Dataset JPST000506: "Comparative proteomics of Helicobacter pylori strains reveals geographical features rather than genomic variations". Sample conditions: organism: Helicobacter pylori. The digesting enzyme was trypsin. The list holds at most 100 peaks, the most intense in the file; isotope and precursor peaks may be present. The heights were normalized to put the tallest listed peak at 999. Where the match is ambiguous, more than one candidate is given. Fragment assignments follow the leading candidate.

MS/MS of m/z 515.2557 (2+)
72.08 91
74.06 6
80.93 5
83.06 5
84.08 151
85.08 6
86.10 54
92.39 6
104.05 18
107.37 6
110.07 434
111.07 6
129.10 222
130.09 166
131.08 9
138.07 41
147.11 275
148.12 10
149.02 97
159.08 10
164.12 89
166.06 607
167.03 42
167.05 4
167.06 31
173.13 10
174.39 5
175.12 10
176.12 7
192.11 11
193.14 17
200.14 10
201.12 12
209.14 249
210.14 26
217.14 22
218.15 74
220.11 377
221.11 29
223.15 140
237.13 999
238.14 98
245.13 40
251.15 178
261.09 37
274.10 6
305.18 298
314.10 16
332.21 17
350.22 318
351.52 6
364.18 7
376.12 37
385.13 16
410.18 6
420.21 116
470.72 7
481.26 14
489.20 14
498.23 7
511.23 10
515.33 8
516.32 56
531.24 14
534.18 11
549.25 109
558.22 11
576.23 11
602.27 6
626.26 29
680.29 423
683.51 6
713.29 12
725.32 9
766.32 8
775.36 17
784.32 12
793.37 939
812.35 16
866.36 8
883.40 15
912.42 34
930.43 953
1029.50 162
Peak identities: 147.11 y1 +K, 218.15 y2 +A, 305.18 y3 +S, 420.21 y4 +D, 549.25 y5 +E, 680.29 y6 +M, 793.37 y7 +L, 930.43 y8 +H, 237.13 b2 +VH, 350.22 b3 +L, 481.26 b4 +M, 725.32 b6 +ED, 812.35 b7 +S, 883.40 b8 +A, 129.10 y1-H2O, 130.09 y1-NH3, 200.14 y2-H2O, 201.12 y2-NH3, 531.24 y5-H2O, 775.36 y7-H2O, 912.42 y8-H2O, 332.21 b3-H2O, 209.14 a2, 1029.50 prec, 131.08 int(SA-CO), 159.08 int(SA), 217.14 int(LM-CO), 223.15 int(HL-CO), 245.13 int(LM), 251.15 int(HL), 261.09 int(ME), 274.10 int(DSA), 376.12 int(MED), 489.20 int(LMED), 511.23 int(HLME), 72.08 imm. V, 84.08 imm. K-NH3, 86.10 imm. L/I, 104.05 imm. M, 110.07 imm. H, 85.08 imm. K-NH3 M+1, 111.07 imm. H M+1, 148.12 y1 M+1, 210.14 a2 M+1, 238.14 b2 M+1
What it could be: {"VHLMEDSAK": "99%"}
Mods: none
Elemental formula: C43H72N12O15S
Precursor error: +0.7 ppm
Explained intensity: 81%
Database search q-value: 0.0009
Observed mass: 1028.497 Da
Order not fixed by the main ion series: none